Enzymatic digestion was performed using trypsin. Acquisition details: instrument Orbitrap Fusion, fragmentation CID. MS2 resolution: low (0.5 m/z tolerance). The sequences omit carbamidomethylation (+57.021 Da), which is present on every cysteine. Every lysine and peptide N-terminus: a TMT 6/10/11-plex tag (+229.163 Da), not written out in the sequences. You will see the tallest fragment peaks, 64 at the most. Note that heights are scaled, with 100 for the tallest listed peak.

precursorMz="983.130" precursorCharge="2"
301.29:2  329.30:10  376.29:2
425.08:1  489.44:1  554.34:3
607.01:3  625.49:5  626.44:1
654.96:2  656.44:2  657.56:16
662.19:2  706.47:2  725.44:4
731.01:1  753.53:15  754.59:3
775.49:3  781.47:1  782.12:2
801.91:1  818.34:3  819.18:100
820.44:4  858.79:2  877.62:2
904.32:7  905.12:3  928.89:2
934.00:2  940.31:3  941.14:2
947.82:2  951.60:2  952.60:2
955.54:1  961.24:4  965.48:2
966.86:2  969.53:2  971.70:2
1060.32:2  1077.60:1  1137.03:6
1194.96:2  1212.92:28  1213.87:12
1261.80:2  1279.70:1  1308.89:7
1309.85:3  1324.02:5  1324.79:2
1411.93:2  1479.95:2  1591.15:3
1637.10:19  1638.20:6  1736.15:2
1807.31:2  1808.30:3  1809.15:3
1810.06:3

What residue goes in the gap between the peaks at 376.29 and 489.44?
Taking the difference yields 113.15, in agreement with leucine or isoleucine (L/I), residue mass 113.08.

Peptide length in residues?
Peptide length = 12 residues.

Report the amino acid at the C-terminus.
Residue: lysine (K).

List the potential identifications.
VPQAQPTKPALK [99%]

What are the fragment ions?
ion	m/z
a1	301.29
b1	329.30
y1	376.29
y2	489.44
b3	554.34
y7^2	607.01
b4	625.49
b4+i	626.44
y4	657.56
y8-H2O^2	662.19
a5	725.44
b5	753.53
b5+i	754.59
y11^2	819.18
b7	951.60
y7-H2O	1194.96
y7	1212.92
y7+i	1213.87
b8	1308.89
b8+i	1309.85
y8-NH3	1324.02
y9	1411.93
y11	1637.10
y11+i	1638.20